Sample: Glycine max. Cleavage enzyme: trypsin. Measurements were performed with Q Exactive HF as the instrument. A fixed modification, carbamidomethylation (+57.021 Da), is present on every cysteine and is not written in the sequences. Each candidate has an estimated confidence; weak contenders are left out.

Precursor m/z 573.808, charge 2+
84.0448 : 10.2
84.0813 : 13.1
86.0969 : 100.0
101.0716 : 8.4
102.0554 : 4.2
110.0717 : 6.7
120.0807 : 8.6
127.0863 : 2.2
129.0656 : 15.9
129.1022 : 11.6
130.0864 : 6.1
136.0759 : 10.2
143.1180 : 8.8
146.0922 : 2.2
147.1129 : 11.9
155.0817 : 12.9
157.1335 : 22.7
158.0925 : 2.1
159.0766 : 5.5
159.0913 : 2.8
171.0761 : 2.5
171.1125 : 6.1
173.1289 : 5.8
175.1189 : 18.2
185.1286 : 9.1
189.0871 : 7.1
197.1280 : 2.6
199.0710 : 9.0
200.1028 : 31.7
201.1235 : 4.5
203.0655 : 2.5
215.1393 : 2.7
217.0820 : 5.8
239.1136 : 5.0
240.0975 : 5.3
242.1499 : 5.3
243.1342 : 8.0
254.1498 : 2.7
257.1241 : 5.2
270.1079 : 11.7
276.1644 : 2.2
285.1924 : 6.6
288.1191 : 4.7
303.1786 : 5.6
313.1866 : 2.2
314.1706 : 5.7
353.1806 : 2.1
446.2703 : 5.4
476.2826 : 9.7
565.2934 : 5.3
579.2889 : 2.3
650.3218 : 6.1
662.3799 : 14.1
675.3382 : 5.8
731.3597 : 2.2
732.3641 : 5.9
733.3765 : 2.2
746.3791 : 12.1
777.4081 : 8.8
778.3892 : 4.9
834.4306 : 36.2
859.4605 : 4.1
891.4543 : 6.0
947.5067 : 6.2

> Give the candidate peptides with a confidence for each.
AGALGDSVTVTR
P(correct): 99%

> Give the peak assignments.
imm(L/I) 86.0969 | y8 834.4306 | b3 200.1028 | int. AL-CO 157.1335 | y1 175.1189 | b2 129.0656 | y6 662.3799 | y4 476.2826 | int. AL 185.1286 | y7 777.4081 | int. LG-CO 143.1180 | a2 101.0716 | a4 285.1924 | y9 947.5067 | int. LG 171.1125 | int. VT-CO 173.1289 | int. GAL 242.1499 | p-NH3^2 565.2934 | int. VT 201.1235 | int. DS 203.0655 | y2 276.1644 | b4 313.1866 | y1-NH3 158.0925